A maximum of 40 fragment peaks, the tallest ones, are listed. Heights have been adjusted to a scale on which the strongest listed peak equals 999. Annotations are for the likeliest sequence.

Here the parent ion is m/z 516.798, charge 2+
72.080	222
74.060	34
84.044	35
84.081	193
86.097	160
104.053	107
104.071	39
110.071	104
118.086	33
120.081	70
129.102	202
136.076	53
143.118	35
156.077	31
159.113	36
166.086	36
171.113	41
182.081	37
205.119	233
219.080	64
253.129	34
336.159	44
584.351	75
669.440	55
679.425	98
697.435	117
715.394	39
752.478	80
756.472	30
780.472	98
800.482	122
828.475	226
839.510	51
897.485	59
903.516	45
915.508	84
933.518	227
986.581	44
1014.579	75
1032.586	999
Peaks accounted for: imm. V = 72.080; imm. E-H2O = 84.044; imm. K-NH3 = 84.081; imm. L/I = 86.097; imm. M = 104.053; y1 = 118.086; a2 = 143.118; b2 = 171.113; y2 = 205.119; MS internal = 219.080; y3 = 336.159; b5 = 584.351; a6 = 669.440; b6-H2O = 679.425; b6 = 697.435; a7 = 800.482; b7 = 828.475; b8 = 915.508; y8 = 933.518; p = 1032.586
Interpretation: VAREKIMSV
Est. probability: 99%
Theoretical neutral mass: 1031.5798 Da
Matched intensity: 73%
Backbone bonds with an ion: 6 of 8
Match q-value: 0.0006
Source protein: Valine--tRNA ligase, mitochondrial (VARS2, Q5ST30)
Neutral mass: 1031.581 Da
Order not shown by the fragments: R3-K5

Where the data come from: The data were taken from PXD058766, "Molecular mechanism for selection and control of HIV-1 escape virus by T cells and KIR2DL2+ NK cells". Species in the dataset: Homo sapiens and Human immunodeficiency virus 1. Experimental condition: strain: CD4.221-C*12:02; material: B lymphoblastoid cells; treatment: HIV-1 NL4-3 PolV472A infection; genotype: virus Pol V472A mutant; time: 3 days post infection; extract: HLA class I peptides (W6/32 immunoprecipitation); fraction: odd fraction pool. Keep in mind that nobody digested this sample with a protease before measuring it. Data were collected on Q Exactive HF.